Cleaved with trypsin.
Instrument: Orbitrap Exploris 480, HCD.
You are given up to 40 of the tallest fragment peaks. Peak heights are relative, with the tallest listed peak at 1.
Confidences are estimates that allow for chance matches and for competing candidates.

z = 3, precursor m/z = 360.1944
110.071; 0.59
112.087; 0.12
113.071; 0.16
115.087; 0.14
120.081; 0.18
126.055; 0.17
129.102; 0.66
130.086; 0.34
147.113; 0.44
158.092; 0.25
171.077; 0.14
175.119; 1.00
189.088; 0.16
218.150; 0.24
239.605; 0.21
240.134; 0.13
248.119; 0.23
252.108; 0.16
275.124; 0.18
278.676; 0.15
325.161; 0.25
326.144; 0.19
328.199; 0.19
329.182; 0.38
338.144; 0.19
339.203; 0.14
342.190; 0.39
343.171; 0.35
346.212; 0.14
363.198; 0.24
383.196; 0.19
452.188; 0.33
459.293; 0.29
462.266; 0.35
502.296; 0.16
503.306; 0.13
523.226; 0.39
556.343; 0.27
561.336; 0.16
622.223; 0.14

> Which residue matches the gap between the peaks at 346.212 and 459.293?
The separation is 113.081, consistent with leucine or isoleucine (L/I) at residue mass 113.084.

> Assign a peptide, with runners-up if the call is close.
AEHNAPLQAK
Conf.: 0.99

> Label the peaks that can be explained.
129.102 y1-H2O
110.071 imm H
147.113 y1
523.226 b5
329.182 y3-NH3
130.086 y1-NH3
452.188 b4
459.293 y4
556.343 y5
218.150 y2
328.199 y3-H2O
338.144 b3
278.676 y5++
339.203 int PLQ
346.212 y3

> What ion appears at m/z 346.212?
You are looking at y3 at m/z 346.212, which corresponds to the last 3 residues (QAK), charge 1+.

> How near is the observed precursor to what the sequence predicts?
The calculated m/z is 360.1928, so the error is +4.3 ppm.